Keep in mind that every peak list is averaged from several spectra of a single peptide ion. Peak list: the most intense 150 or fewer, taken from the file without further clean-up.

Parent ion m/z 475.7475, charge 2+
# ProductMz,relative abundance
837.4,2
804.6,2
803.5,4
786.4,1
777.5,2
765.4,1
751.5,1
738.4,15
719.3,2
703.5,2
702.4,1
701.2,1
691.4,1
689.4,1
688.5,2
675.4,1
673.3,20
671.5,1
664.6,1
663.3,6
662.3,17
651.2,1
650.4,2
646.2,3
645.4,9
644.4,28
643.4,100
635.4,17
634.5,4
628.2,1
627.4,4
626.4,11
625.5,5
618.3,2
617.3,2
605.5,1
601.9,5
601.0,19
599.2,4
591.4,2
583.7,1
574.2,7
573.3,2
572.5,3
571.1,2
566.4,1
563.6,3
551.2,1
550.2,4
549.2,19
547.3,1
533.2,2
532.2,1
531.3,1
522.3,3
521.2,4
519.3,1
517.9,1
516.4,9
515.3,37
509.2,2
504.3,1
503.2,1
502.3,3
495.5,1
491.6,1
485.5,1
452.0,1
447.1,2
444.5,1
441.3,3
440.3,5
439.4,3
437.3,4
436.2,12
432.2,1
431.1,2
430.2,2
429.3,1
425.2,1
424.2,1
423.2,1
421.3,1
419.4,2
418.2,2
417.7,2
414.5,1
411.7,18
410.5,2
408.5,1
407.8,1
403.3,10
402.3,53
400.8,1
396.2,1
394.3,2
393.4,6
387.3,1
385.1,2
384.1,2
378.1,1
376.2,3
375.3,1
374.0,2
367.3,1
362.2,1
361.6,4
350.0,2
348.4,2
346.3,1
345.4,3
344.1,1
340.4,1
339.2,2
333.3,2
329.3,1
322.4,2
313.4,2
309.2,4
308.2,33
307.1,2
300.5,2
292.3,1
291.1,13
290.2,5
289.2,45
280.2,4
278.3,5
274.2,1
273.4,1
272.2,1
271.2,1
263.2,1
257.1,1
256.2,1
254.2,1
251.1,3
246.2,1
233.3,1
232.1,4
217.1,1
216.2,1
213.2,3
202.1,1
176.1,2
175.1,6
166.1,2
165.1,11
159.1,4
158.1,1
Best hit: FC[+57.0215]QLLGGR
Certainty: 0.99
PTMs: carbamidomethylation on C2 | Chemical formula: C41H67N13O11S | Backbone bonds with an ion: 7 of 7 | Protein: L-threonine dehydratase biosynthetic IlvA (ilvA, P04968) | Protein's organism: Escherichia coli | Residues the ladder does not order: none
Labelled peaks: 175.1: y1, 232.1: y2, 280.2: a2, 289.2: y3, 291.1: b2-NH3, 308.2: b2, 402.3: y4, 403.3: y4 M+1, 436.2: b3, 437.3: b3 M+1, 515.3: y5, 516.4: y5 M+1, 549.2: b4, 550.2: b4 M+1, 626.4: y6-NH3, 627.4: y6-NH3 M+1, 643.4: y6, 644.4: y6 M+1, 662.3: b5, 663.3: b5 M+1, 719.3: b6, 803.5: y7, 804.6: y7 M+1

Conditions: The sample analysed here came from Escherichia coli. Fragmentation used: CID. Fragment masses are of low resolution, good to about 0.5 m/z.